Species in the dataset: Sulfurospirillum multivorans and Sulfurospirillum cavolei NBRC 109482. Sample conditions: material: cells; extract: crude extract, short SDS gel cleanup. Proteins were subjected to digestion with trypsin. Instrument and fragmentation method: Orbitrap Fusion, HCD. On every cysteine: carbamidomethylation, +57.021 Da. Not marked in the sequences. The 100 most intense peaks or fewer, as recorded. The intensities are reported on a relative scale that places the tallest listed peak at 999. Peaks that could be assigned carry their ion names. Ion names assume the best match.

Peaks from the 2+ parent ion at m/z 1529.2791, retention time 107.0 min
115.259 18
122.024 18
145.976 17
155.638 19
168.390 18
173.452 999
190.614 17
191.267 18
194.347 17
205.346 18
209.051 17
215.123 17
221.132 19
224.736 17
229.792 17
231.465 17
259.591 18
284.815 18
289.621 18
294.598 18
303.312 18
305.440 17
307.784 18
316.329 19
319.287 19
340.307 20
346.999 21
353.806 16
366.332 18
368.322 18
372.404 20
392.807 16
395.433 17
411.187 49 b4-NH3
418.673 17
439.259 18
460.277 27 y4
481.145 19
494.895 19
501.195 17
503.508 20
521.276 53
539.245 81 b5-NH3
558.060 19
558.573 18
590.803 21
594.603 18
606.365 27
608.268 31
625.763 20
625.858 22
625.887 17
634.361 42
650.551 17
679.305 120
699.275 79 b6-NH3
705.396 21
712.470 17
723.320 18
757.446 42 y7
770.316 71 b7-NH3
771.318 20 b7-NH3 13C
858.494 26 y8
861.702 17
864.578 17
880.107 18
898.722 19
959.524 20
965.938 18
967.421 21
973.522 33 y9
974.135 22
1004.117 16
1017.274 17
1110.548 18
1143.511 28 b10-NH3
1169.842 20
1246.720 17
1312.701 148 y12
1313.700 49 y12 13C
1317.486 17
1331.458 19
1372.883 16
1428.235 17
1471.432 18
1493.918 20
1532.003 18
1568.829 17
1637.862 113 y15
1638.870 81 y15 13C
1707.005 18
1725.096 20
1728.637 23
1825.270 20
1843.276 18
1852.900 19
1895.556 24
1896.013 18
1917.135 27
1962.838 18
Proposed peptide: QDALQCAPLYFLPEVPELDTPTVAEIK
Match confidence: possible, 60%